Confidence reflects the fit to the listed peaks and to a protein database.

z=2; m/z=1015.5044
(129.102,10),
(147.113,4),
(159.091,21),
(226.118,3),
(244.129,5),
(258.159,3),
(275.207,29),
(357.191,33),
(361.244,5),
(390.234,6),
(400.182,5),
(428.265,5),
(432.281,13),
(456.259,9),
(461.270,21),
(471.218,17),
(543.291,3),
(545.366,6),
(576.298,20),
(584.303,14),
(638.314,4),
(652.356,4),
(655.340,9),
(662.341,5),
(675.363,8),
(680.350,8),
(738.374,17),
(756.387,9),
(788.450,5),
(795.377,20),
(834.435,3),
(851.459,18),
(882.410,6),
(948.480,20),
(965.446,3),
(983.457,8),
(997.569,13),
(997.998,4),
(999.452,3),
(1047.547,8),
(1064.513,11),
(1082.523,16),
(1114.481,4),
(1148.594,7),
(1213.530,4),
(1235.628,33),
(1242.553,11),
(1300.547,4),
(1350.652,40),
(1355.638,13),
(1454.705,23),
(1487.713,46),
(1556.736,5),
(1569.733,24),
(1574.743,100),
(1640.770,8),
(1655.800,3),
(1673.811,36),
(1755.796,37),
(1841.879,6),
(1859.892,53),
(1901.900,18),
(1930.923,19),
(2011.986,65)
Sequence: VAWVSHDSTVC[Carbamidomethyl]LVDADKK, probability 99%
PTMs: carbamidomethylation on C11
Calculated monoisotopic mass: 2028.9939 Da
Share of listed intensity explained: 76%
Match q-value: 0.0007
Measured neutral mass: 2028.994 Da
Residues the ladder does not order: none
Interpreted peaks: 129.102 y1-H2O | 147.113 y1 | 159.091 immonium W | 244.129 DK internal | 275.207 y2 | 357.191 b3 | 390.234 y3 | 428.265 a4 | 456.259 b4 | 461.270 y4 | 543.291 b5 | 576.298 y5 | 652.356 a6 | 662.341 b6-H2O | 675.363 y6 | 680.350 b6 | 788.450 y7 | 795.377 b7 | 882.410 b8 | 948.480 y8 | 965.446 b9-H2O | 983.457 b9 | 1047.547 y9 | 1064.513 b10-H2O | 1082.523 b10 | 1148.594 y10 | 1235.628 y11 | 1242.553 b11 | 1350.652 y12 | 1355.638 b12 | 1454.705 b13 | 1487.713 y13 | 1556.736 y14-H2O | 1569.733 b14 | 1574.743 y14 | 1640.770 b15 | 1655.800 y15-H2O | 1673.811 y15 | 1755.796 b16 | 1841.879 y16-H2O | 1859.892 y16 | 1930.923 y17

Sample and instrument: Biological source: Mus musculus. Experimental condition: material: CD4+ effector T cells; extract: Strep-Tactin affinity purification of PD-1 complexes. The peptides come from proteins digested with trypsin. Analysis was carried out on Orbitrap Fusion Lumos. Fragments with a clear isotope pattern were recalculated as singly charged ions.